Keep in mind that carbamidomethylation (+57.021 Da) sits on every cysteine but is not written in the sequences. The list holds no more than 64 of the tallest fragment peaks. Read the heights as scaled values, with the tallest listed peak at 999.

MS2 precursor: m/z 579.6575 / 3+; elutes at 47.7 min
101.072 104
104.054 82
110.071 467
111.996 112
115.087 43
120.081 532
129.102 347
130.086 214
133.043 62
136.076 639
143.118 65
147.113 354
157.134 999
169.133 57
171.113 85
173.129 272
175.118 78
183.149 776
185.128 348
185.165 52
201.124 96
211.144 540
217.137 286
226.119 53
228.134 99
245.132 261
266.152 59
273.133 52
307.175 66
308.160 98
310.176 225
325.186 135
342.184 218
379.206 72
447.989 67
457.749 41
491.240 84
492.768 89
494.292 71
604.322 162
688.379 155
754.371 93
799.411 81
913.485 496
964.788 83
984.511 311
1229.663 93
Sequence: ALNPIMIAPQHGAIYK
Assignment confidence: 90%
Other possibilities: none close
Calculated monoisotopic mass: 1735.9443 Da; Precursor error: +3.6 ppm; Protein match: Metallo-beta-lactamase (TPE_2658, S5ZXD2); Position in protein: 216-231; Order taken from the database: A1-L2, N3-I7, P9-Q10, H11-G12, A13-I14
Explained peaks: 101.072 imm(Q); 104.054 imm(M); 110.071 imm(H); 129.102 y1-H2O; 130.086 y1-NH3; 136.076 imm(Y); 147.113 y1; 157.134 a2; 183.149 internal PI-CO; 185.128 b2; 211.144 internal PI; 217.137 internal IM-CO; 226.119 internal PQ; 228.134 internal LN; 245.132 internal IM; 310.176 y2; 325.186 internal LNP; 342.184 internal PIM; 379.206 internal HGAI; 491.240 internal PQHGA; 492.768 y9²⁺; 494.292 y4; 604.322 internal PQHGAI; 688.379 y6; 799.411 y7-NH3; 913.485 y8; 984.511 y9

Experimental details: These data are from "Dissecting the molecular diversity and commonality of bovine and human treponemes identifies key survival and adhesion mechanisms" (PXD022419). enzyme=trypsin. Analysis was carried out on Q Exactive.